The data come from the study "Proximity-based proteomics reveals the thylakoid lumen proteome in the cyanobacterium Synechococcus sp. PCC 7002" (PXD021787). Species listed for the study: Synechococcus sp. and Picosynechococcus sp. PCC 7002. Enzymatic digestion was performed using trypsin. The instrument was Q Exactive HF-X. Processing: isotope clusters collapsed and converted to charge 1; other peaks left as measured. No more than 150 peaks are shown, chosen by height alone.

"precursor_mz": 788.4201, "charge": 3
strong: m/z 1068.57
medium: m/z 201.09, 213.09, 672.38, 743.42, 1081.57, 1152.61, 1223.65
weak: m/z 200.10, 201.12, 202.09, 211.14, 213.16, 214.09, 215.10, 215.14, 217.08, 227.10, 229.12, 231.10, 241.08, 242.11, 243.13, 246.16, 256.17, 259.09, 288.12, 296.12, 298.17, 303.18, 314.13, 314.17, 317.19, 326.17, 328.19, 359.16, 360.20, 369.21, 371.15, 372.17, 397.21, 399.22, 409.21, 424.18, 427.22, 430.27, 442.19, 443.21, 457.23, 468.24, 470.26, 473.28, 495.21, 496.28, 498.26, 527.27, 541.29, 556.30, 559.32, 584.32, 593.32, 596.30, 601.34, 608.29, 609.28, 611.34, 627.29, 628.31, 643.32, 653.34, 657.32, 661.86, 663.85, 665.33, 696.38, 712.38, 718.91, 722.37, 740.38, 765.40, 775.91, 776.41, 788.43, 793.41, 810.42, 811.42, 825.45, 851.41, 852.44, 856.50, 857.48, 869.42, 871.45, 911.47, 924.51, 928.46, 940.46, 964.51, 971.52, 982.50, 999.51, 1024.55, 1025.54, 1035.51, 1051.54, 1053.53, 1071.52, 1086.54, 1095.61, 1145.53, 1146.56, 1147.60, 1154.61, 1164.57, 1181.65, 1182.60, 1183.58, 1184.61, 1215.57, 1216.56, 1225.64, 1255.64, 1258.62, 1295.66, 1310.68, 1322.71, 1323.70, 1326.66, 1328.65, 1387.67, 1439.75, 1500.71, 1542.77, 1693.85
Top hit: VNQWVKANTPIADIYAYLQR (confidence 60%)
Peak labels: 1322.71: b12; 1225.64: y10; 788.43: prec^3; 775.91: b14^2; 661.86: b12^2; 303.18: y2; 653.34: b12-NH3^2; 369.21: b6-H2O^2; 712.38: y12^2